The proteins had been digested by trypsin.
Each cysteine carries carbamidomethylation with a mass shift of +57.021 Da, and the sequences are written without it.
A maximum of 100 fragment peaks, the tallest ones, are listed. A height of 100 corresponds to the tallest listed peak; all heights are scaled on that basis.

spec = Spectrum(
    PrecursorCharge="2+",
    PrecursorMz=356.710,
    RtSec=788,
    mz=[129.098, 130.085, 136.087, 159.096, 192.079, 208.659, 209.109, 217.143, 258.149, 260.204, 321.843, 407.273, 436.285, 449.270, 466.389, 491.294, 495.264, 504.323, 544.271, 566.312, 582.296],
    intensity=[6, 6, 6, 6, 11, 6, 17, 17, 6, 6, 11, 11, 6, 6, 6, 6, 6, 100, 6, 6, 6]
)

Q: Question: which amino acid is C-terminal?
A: Residue: lysine (K).

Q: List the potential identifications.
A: AHAKSAK (near certain)

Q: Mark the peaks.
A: y1-NH3 at 130.085, b2 at 209.109, y4^2 at 217.143, b5 at 495.264, y5 at 504.323, b6 at 566.312

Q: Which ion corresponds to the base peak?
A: That's y5 at m/z 504.323, in other words the last 5 residues (AKSAK), charge 1+.

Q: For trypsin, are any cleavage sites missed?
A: Count: 1. Location: after K4.

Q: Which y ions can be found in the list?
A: y4 and y5.

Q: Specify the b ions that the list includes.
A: b2, b5 and b6.